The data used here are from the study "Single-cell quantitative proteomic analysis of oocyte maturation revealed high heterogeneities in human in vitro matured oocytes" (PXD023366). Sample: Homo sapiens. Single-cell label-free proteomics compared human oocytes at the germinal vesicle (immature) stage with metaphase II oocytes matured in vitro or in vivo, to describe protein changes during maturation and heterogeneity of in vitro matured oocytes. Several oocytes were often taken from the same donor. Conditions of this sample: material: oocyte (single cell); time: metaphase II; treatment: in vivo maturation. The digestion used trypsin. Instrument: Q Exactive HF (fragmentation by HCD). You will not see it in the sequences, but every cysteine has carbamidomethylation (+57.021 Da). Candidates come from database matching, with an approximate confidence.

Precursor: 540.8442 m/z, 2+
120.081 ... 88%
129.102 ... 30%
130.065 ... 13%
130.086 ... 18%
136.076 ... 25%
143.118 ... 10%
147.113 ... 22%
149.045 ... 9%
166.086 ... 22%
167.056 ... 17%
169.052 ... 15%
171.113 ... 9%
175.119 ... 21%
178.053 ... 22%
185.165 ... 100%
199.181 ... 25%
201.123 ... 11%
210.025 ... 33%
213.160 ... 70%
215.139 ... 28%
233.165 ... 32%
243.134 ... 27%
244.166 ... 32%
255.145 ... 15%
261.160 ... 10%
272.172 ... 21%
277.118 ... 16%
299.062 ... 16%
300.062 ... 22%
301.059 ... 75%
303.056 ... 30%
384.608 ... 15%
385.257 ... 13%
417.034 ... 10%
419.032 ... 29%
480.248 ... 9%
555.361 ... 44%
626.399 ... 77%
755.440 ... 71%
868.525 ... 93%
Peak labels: 175.119 y1 +R, 272.172 y2 +P, 385.257 y3 +I, 555.361 y5 +GL, 626.399 y6 +A, 755.440 y7 +E, 868.525 y8 +I, 213.160 b2 +LV, 255.145 y2-NH3, 185.165 a2, 143.118 internal-GL-CO, 171.113 internal-GL, 215.139 internal-IE-CO, 243.134 internal-IE
First choice: LVIEAGLIPR, probability 99%
Modifications: none | Error: +3.3 ppm | Explained intensity: 48% | Bonds covered: 7 of 9 | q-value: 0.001 | Observed mass: 1079.674 Da